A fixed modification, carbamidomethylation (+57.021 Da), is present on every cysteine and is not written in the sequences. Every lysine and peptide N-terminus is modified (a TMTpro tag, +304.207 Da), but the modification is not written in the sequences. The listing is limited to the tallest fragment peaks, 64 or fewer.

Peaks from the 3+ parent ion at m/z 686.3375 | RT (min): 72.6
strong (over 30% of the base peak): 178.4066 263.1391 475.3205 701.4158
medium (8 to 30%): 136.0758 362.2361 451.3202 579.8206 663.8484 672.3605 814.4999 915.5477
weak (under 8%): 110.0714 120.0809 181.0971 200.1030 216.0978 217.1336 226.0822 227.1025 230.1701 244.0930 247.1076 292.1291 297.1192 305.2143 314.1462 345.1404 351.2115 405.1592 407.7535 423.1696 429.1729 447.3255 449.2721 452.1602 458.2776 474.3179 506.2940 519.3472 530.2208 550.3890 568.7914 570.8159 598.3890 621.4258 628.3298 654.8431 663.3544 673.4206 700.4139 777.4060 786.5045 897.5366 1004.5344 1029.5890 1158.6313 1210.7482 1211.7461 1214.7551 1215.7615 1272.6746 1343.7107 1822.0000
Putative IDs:
1) GLPELTNENAQYCPF [99%]
Molecular formula: C85[13C]7H138N20[15N]2O29S
Matched intensity: 66%
Bond coverage: 11 of 14
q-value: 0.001
From protein: Glycogen debranching enzyme (AGL, P35573)
Protein positions: 1499-1513
Species: Homo sapiens
Precursor neutral mass: 2055.991 Da
Order taken from the database: P3-E4, Q11-Y12, P14-F15
Fragment assignments: 120.08 is immonium F | 136.08 is immonium Y | 200.10 is internal AQ | 216.10 is internal TN | 226.08 is internal NE-H2O | 227.10 is internal PE | 244.09 is internal NE | 263.14 is y2+ | 292.13 is internal QY | 305.21 is intact tag | 314.15 is internal NAQ | 345.14 is internal TNE | 362.24 is b1+ | 405.16 is y3-H2O+ | 423.17 is y3+ | 429.17 is internal NENA | 447.33 is a2+ | 452.16 is internal QYC | 475.32 is b2+ | 673.42 is a4+ | 701.42 is b4+ | 786.50 is a5+ | 814.50 is b5+ | 897.54 is b6-H2O+ | 915.55 is b6+ | 1029.59 is b7+ | 1158.63 is b8+ | 1272.67 is b9+ | 1343.71 is b10+

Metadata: In terms of species, the sample is from Homo sapiens. The peptides result from digestion with trypsin. Instrument and fragmentation method: Orbitrap Fusion Lumos, HCD.